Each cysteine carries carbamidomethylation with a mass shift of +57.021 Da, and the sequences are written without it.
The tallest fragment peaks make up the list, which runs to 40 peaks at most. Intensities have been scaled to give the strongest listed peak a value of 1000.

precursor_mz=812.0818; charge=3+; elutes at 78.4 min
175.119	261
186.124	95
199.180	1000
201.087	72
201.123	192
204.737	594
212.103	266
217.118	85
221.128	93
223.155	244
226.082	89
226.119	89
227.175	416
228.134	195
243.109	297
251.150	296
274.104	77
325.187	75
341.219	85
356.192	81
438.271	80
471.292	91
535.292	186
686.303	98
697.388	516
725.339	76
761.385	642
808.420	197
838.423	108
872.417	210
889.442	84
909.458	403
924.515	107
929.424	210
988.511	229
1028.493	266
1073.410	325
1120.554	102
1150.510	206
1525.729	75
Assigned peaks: 535.292 = y4, 761.385 = y6, 889.442 = y7, 988.511 = y8, 227.175 = b2, 341.219 = b3, 471.292 = y4-CH4SO, 697.388 = y6-CH4SO, 872.417 = y7-NH3, 924.515 = y8-CH4SO, 199.180 = a2, 325.187 = internal VQP, 356.192 = internal LNQ
Top hit: LLNQYFGHLM[+15.9949]NVVQPEM[+15.9949]QLK (confidence 0.90)
PTMs: oxidation on M10 and oxidation on M17; Molecular formula: C109H172N28O31S2; Theoretical neutral mass: 2433.2185 Da; Precursor mass error: +2.1 ppm; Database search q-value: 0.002; Neutral mass: 2433.224 Da

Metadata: Proteolytic enzyme: trypsin. Measured on Q Exactive.